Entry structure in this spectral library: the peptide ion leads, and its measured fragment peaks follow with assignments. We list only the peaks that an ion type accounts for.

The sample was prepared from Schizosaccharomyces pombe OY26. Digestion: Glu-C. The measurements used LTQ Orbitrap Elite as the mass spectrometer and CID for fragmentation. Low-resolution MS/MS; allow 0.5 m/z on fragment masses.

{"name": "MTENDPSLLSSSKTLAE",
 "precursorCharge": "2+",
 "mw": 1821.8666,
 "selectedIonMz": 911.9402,
 "mz_array": [1461.78, 1347.68, 1233.67, 1232.66, 1157.47, 1135.69, 1088.37, 1048.54, 1001.43, 983.41, 935.46, 871.43, 870.41, 838.52, 823.34, 822.36, 735.39, 717.32, 648.34, 591.19],
 "intensity_array": [10, 17, 35, 100, 9, 7, 10, 14, 42, 12, 38, 11, 21, 13, 15, 61, 32, 10, 8, 44],
 "annotation": ["y14", "y13", "y12 13C", "y12", "b11-H2O", "y11", "b10", "y10", "b9", "b9-H2O", "y9", "b8-H2O 13C", "b8-H2O", "b16++", "y8 13C", "y8", "y7", "y7-H2O", "y6", "b5"]}
Probability: 99%

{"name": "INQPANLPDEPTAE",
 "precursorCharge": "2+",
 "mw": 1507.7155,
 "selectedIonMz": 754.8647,
 "mz_array": [1153.46, 1092.44, 985.41, 963.49, 872.37, 871.41, 820.49, 758.30, 638.26, 622.34, 621.27, 620.34, 546.34, 507.26, 436.31, 418.16, 417.12, 399.10],
 "intensity_array": [27, 47, 28, 10, 11, 90, 10, 100, 55, 11, 40, 11, 14, 25, 9, 10, 83, 10],
 "annotation": ["y11", "b10", "y9", "b9", "y8 13C", "y8", "a8", "y7", "b6", "b6-NH3 13C", "b6-NH3", "b6-H2O", "y5", "b5-NH3", "b4-NH3", "y4 13C", "y4", "y4-H2O"]}
Probability: 99%

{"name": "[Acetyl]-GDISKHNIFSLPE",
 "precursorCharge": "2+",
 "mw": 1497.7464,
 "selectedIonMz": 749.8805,
 "mz_array": [1255.72, 1254.67, 1237.70, 1236.67, 1142.77, 1141.59, 1084.52, 1055.71, 1054.56, 908.51, 907.46, 879.54, 794.37, 705.42, 662.23, 628.09, 619.02, 592.45, 562.26, 358.30, 328.11, 245.02],
 "intensity_array": [73, 100, 15, 21, 5, 6, 4, 6, 15, 5, 23, 3, 5, 4, 9, 16, 19, 3, 8, 7, 5, 56],
 "annotation": ["b11 13C", "b11", "b11-H2O 13C", "b11-H2O", "b10 13C", "b10", "y9", "b9 13C", "b9", "b8 13C", "b8", "a8", "b7", "y6", "b6-H2O", "b11++", "b11-H2O++", "y5", "b10-H2O++", "y3", "b3", "y2"]}
Probability: 99%

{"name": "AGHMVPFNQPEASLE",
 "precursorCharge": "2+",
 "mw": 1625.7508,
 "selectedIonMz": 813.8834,
 "mz_array": [1366.75, 1280.67, 1279.65, 1209.87, 1208.72, 1132.81, 1131.63, 1113.64, 983.53, 982.53, 887.44, 855.64, 854.47, 774.56, 773.45, 755.43, 740.46, 684.15, 646.38, 645.38, 640.56, 627.44, 497.28, 496.31, 468.43, 397.33, 266.27],
 "intensity_array": [11, 12, 15, 6, 13, 48, 100, 7, 35, 86, 8, 8, 23, 6, 10, 11, 39, 17, 14, 65, 10, 8, 15, 83, 10, 18, 5],
 "annotation": ["b13", "b12 13C", "b12", "b11 13C", "b11", "y10 13C", "y10", "y10-H2O", "b9 13C", "b9", "y8", "b8 13C", "b8", "y7 13C", "y7", "y7-H2O", "b7", "b13++", "y6 13C", "y6", "b12++", "y6-H2O", "b5 13C", "b5", "a5", "b4", "b3"]}
Probability: 99%

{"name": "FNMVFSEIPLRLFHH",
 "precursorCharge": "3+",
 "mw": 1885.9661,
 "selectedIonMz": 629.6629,
 "mz_array": [920.45, 919.46, 870.74, 866.73, 813.81, 748.32, 698.67, 689.46, 516.99, 492.22, 475.09, 460.36, 394.08, 393.11, 376.04, 261.99, 244.94],
 "intensity_array": [2, 3, 5, 3, 59, 41, 100, 3, 8, 2, 3, 6, 2, 7, 2, 12, 2],
 "annotation": ["y7 13C", "y7", "y14++", "b14++", "y13++", "y12++", "y11++", "y11-H2O++", "y8++", "b4", "b4-NH3", "y7++", "b3 13C", "b3", "b3-NH3", "b2", "b2-NH3"]}
Probability: 99%

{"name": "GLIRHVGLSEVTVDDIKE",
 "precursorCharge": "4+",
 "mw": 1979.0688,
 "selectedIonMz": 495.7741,
 "mz_array": [853.38, 820.35, 819.33, 719.39, 718.28, 681.48, 632.13, 623.03, 620.33, 619.26, 601.27, 581.54, 577.22, 531.95, 505.31, 504.27, 421.77, 412.28, 410.47, 390.18, 389.17, 359.77, 310.12, 276.02],
 "intensity_array": [17, 2, 4, 3, 11, 6, 73, 100, 16, 57, 3, 69, 3, 34, 2, 9, 23, 3, 15, 3, 10, 18, 3, 5],
 "annotation": ["b16++", "y7 13C", "y7", "y6 13C", "y6", "b13++", "b12++", "b12-H2O++", "y5 13C", "y5", "y5-H2O", "b11++", "b5", "b10++", "y4 13C", "y4", "b12+++", "a4", "y7++", "y3 13C", "y3", "y6++", "y5++", "y2"]}
Probability: 99%